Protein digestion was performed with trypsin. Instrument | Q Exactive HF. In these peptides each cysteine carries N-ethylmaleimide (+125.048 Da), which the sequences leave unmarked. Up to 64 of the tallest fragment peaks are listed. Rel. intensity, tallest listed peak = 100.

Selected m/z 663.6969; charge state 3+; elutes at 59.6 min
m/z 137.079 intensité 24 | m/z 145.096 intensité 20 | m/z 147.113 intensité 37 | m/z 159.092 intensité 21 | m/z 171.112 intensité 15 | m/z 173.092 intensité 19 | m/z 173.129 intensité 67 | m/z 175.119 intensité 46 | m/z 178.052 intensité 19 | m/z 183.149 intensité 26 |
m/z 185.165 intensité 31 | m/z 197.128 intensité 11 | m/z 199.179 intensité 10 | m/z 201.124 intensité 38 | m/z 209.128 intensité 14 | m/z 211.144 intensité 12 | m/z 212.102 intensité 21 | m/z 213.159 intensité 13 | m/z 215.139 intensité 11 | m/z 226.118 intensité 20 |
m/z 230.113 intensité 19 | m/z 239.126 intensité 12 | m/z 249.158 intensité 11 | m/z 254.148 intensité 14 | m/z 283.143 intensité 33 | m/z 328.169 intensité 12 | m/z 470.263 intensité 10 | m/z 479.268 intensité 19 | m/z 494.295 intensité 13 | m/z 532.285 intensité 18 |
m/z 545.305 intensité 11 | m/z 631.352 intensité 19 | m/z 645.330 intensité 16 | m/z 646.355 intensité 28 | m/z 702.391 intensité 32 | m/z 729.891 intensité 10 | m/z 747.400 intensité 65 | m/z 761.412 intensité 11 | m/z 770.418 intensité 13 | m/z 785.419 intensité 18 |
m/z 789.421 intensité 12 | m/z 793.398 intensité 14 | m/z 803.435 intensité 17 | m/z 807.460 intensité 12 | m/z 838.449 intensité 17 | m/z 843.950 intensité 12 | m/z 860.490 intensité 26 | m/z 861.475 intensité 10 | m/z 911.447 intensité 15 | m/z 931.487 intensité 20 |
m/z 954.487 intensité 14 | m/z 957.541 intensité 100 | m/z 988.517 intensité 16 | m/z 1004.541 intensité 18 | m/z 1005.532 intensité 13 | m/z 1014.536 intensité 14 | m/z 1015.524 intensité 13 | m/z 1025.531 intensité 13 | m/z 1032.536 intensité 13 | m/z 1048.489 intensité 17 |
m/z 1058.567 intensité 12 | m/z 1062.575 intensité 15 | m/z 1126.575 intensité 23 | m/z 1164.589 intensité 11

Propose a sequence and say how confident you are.
LRFDVATQTPLTTEQLR
Estimated probability: 99%

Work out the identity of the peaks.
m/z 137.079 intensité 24 ? | m/z 145.096 intensité 20 ? | m/z 147.113 intensité 37 ? | m/z 159.092 intensité 21 ? | m/z 171.112 intensité 15 ? | m/z 173.092 intensité 19 ? | m/z 173.129 intensité 67 ? | m/z 175.119 intensité 46 y1 | m/z 178.052 intensité 19 ? | m/z 183.149 intensité 26 ? |
m/z 185.165 intensité 31 ? | m/z 197.128 intensité 11 ? | m/z 199.179 intensité 10 ? | m/z 201.124 intensité 38 ? | m/z 209.128 intensité 14 ? | m/z 211.144 intensité 12 ? | m/z 212.102 intensité 21 ? | m/z 213.159 intensité 13 ? | m/z 215.139 intensité 11 ? | m/z 226.118 intensité 20 ? |
m/z 230.113 intensité 19 ? | m/z 239.126 intensité 12 ? | m/z 249.158 intensité 11 ? | m/z 254.148 intensité 14 ? | m/z 283.143 intensité 33 ? | m/z 328.169 intensité 12 ? | m/z 470.263 intensité 10 y8-H2O++ | m/z 479.268 intensité 19 y8++ | m/z 494.295 intensité 13 ? | m/z 532.285 intensité 18 b4 |
m/z 545.305 intensité 11 y4 | m/z 631.352 intensité 19 b5 | m/z 645.330 intensité 16 ? | m/z 646.355 intensité 28 y5 | m/z 702.391 intensité 32 b6 | m/z 729.891 intensité 10 ? | m/z 747.400 intensité 65 y6 | m/z 761.412 intensité 11 ? | m/z 770.418 intensité 13 ? | m/z 785.419 intensité 18 b7-H2O |
m/z 789.421 intensité 12 ? | m/z 793.398 intensité 14 ? | m/z 803.435 intensité 17 b7 | m/z 807.460 intensité 12 ? | m/z 838.449 intensité 17 ? | m/z 843.950 intensité 12 ? | m/z 860.490 intensité 26 y7 | m/z 861.475 intensité 10 ? | m/z 911.447 intensité 15 ? | m/z 931.487 intensité 20 b8 |
m/z 954.487 intensité 14 ? | m/z 957.541 intensité 100 y8 | m/z 988.517 intensité 16 ? | m/z 1004.541 intensité 18 ? | m/z 1005.532 intensité 13 ? | m/z 1014.536 intensité 14 b9-H2O | m/z 1015.524 intensité 13 b9-NH3 | m/z 1025.531 intensité 13 ? | m/z 1032.536 intensité 13 b9 | m/z 1048.489 intensité 17 ? |
m/z 1058.567 intensité 12 y9 | m/z 1062.575 intensité 15 ? | m/z 1126.575 intensité 23 ? | m/z 1164.589 intensité 11 ?

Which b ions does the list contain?
b4, b5, b6, b7, b8 and b9.

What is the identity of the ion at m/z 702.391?
Peak at m/z 702.391, assigned b6: the first 6 residues (LRFDVA), charge 1+.

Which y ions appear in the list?
y1, y4, y5, y6, y7, y8 and y9.

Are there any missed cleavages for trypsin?
The sequence shows 1: after R2.